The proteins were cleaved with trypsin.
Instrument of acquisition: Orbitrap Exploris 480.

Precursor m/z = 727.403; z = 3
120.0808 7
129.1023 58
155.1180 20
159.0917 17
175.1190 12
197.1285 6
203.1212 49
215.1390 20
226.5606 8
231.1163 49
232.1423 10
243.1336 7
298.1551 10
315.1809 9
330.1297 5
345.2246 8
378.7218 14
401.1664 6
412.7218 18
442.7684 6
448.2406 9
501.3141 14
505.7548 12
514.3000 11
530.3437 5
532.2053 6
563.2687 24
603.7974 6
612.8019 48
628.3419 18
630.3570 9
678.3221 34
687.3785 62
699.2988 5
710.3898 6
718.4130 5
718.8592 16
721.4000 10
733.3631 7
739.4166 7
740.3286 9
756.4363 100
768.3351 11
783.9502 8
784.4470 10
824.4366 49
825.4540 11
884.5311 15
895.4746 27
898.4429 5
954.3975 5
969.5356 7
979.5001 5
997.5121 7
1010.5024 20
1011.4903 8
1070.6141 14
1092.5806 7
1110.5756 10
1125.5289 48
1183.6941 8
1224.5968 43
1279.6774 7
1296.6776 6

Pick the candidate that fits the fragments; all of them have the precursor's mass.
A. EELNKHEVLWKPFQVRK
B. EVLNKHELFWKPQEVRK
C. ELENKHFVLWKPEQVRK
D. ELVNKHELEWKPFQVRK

Which one? C, ELENKHFVLWKPEQVRK.

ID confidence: 99%
Annotated peaks:
* 530.34 = y4
* 756.44 = y6
* 378.72 = y6(2+)
* 884.53 = y7
* 442.77 = y7(2+)
* 1070.61 = y8
* 1183.69 = y9
* 783.95 = y12(2+)
* 969.54 = y15(2+)
* 243.13 = b2
* 898.44 = b7
* 997.51 = b8
* 1296.68 = b10
* 129.10 = y1-H2O
* 739.42 = y6-NH3
* 733.36 = b6-H2O
* 979.50 = b8-H2O
* 1092.58 = b9-H2O
* 215.14 = a2
* 721.40 = parent-H2O(3+)
* 120.08 = immonium F
* 159.09 = immonium W
* 784.45 = y12(2+) 13C